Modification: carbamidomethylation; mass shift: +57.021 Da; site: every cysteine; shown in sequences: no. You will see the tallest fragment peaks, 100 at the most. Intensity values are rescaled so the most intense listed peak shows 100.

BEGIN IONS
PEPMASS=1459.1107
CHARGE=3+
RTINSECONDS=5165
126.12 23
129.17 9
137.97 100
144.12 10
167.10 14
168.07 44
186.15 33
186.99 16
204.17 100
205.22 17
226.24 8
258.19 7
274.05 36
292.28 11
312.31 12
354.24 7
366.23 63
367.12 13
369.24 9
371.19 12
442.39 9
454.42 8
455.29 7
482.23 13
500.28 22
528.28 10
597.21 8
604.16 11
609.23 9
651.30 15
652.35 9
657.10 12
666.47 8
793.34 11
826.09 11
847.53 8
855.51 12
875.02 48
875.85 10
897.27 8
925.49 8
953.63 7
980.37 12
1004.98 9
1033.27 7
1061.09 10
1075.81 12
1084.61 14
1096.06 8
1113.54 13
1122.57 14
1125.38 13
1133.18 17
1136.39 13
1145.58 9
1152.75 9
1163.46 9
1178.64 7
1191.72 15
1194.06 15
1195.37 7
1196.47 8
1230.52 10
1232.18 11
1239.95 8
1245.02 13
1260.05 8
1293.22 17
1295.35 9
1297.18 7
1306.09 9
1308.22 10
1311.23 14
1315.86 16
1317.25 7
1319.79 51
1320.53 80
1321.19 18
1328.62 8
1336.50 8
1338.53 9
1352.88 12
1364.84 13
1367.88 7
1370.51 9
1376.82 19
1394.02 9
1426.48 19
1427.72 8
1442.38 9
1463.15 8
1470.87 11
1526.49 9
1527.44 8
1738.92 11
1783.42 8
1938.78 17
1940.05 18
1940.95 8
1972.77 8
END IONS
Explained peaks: y3++ +FQ(deam)R at 226.24, y8 at 1084.61, y14++ at 875.02, y19++ at 1113.54, y20++ +R at 1191.72, y22++ +PC at 1320.53, y23++ +L at 1376.82, y24++ +V at 1426.48, y26++ +SL at 1526.49, y31++ at 1783.42, y34++ +PIT at 1938.78, b2 +EK at 258.19, b3 +L at 371.19, b3++ at 186.15, b4 +E at 500.28, b5 +P at 597.21, b11 at 1196.47, b19++ at 1075.81, y22-H2O++ at 1311.23, b3-NH3 at 354.24, b4-H2O at 482.23, b10-NH3 at 1122.57, b11-H2O at 1178.64
Candidate peptides:
#1 EKLEPITLQSGQSLVLPCRPPIGLPPPIIFWMDNSFQ(deam)R (0.20)
#2 EKLEPITLQSGQSLVLPCRPPIGLPPPIIFWMDN(deam)SFQR (0.15)
Positional isomers that this scan does not fully resolve.
Neutral mass: 4374.310 Da

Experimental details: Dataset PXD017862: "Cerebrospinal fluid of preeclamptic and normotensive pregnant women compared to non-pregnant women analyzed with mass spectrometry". Sampled organism(s): Homo sapiens. Experimental condition: material: cerebrospinal fluid. Cleaved with trypsin. Acquisition: HCD on Orbitrap Fusion Lumos. The fragment scans are low resolution (about ±0.5 m/z).